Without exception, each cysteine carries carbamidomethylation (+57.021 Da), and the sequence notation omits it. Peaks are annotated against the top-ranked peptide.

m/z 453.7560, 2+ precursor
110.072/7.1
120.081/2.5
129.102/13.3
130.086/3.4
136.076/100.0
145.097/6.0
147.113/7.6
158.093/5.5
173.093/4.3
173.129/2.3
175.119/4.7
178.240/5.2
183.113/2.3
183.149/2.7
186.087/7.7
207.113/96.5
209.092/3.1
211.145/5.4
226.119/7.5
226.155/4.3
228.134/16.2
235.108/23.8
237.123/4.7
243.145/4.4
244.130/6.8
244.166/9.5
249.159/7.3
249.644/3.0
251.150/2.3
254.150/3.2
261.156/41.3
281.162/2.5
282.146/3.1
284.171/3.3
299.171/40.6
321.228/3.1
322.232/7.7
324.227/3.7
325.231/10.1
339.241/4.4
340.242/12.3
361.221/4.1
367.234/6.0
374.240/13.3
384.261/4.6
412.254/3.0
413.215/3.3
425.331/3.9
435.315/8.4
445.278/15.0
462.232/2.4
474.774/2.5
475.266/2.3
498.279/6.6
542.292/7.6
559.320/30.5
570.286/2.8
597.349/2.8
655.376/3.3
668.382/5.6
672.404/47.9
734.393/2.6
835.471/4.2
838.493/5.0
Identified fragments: 147.11 -> y1 | 261.16 -> y2 | 374.24 -> y3 | 445.28 -> y4 | 559.32 -> y5 | 672.40 -> y6 | 835.47 -> y7 | 235.11 -> b2 | 462.23 -> b4 | 129.10 -> y1-H2O | 130.09 -> y1-NH3 | 243.15 -> y2-H2O | 244.13 -> y2-NH3 | 542.29 -> y5-NH3 | 655.38 -> y6-NH3 | 207.11 -> a2 | 158.09 -> NA-CO internal | 186.09 -> NA internal | 228.13 -> LN internal | 299.17 -> LNA internal | 412.25 -> LNAI internal | 413.22 -> NAIN internal | 136.08 -> Imm-Y
Suggested sequence: AYLNAINK
How sure: very strong, 99%
Formula: C41H67N11O12; Calculated monoisotopic mass: 905.4971 Da; Mass error: +0.4 ppm; Explained intensity: 72%; Cleavages seen: 7 of 7; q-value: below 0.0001; Neutral mass: 905.497 Da
Further peaks fit a co-eluting peptide: GATYQGLAVHSVR, charge 3, m/z 453.58; its peaks: 175.12 -> y1 | 361.22 -> y3 | 498.28 -> y4 | 597.35 -> y5 | 668.38 -> y6 | 838.49 -> y8

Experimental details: Sample organism: Moorella thermoacetica ATCC 39073. Experimental condition: strain: ATCC 39073. Digested with trypsin. Peptides were fragmented with HCD and the spectra were recorded on Orbitrap Fusion Lumos.